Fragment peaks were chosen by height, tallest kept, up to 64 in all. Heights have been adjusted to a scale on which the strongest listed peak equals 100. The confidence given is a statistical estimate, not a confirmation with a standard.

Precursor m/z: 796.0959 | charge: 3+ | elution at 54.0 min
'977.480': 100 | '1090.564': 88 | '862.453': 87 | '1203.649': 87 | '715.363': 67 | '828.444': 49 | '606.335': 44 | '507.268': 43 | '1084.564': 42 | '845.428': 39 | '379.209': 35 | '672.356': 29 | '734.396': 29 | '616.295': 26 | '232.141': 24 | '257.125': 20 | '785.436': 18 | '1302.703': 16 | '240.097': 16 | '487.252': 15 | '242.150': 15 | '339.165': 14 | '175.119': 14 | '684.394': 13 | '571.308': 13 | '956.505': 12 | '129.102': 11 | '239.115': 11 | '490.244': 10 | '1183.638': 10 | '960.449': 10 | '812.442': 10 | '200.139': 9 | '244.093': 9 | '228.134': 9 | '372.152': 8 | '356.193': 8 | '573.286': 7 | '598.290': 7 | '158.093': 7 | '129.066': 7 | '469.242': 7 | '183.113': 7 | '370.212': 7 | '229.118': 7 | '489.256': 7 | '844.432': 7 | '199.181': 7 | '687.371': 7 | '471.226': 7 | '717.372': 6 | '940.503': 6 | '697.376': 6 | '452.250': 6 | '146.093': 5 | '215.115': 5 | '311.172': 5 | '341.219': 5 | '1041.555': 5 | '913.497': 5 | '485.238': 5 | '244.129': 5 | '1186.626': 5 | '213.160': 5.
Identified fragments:
mz,ion
158.09,y1-NH3
175.12,y1
200.14,int. QV-CO
213.16,int. VL
215.12,y2-NH3
228.13,int. QV
229.12,int. VE
232.14,y2
242.15,int. LQ
244.09,int. DQ
244.13,b4 2+
257.13,int. QQ
341.22,int. VLQ
356.19,int. QQV
372.15,int. DQQ
379.21,y3
469.24,b4-H2O
485.24,int. LDQQ
487.25,b4
489.26,y4-H2O
490.24,y4-NH3
507.27,y4
598.29,b5-H2O
606.34,y5
616.30,b5
687.37,a6
715.36,b6
717.37,y6-NH3
734.40,y6
828.44,b7
845.43,y7-NH3
862.45,y7
940.50,b16 2+
956.51,b8
960.45,y8-NH3
977.48,y8
1084.56,b9
1090.56,y9
1183.64,b10
1186.63,y10-NH3
1203.65,y10
Proposed sequence: (carb)-TDKVEVLQQVLLDQQVQFGR 0.85
PTMs: carbamylation on the N-terminus
Calculated monoisotopic mass: 2385.2652 Da
Backbone bonds with an ion: 16 of 19
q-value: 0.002
Source protein: Lactotransferrin (Ltf, P08071)
Species: Mus musculus

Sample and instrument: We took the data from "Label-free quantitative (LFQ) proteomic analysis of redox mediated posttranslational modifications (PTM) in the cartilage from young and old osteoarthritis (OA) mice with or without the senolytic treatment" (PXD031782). The sample originates from Mus musculus. Sample details: strain: C57BL/6; material: knee joint cartilage; health: osteoarthritis (anterior cruciate ligament transection). enzyme=trypsin. Acquired on Q Exactive HF.